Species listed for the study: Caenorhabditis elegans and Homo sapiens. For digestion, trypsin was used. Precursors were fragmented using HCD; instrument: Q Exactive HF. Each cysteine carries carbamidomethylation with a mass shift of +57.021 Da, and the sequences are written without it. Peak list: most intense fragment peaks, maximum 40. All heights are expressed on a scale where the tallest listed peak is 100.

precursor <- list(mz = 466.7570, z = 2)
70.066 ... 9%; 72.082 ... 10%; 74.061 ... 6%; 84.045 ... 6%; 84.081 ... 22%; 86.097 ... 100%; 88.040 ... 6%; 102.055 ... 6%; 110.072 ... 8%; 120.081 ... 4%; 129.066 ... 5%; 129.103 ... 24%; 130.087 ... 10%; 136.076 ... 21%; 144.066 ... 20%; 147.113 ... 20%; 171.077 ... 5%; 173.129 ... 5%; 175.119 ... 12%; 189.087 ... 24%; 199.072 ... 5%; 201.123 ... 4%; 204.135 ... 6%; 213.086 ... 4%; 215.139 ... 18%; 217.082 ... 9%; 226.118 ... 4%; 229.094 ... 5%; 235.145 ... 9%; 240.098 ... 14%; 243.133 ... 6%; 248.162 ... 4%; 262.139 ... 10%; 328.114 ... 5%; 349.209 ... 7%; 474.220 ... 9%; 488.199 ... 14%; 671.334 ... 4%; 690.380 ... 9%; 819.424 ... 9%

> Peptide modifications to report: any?
No reportable modification.

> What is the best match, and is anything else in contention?
IENNLTTK (prob. 99%)

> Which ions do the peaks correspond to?
  147.113 y1+
  248.162 y2+
  349.209 y3+
  690.380 y6+
  819.424 y7+
  243.133 b2+
  129.103 y1-H2O+
  130.087 y1-NH3+
  215.139 a2+
  74.061 imm. T
  84.045 imm. E-H2O
  84.081 imm. K-NH3
  86.097 imm. L/I
  102.055 imm. E

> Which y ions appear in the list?
y1, y2, y3, y6 and y7.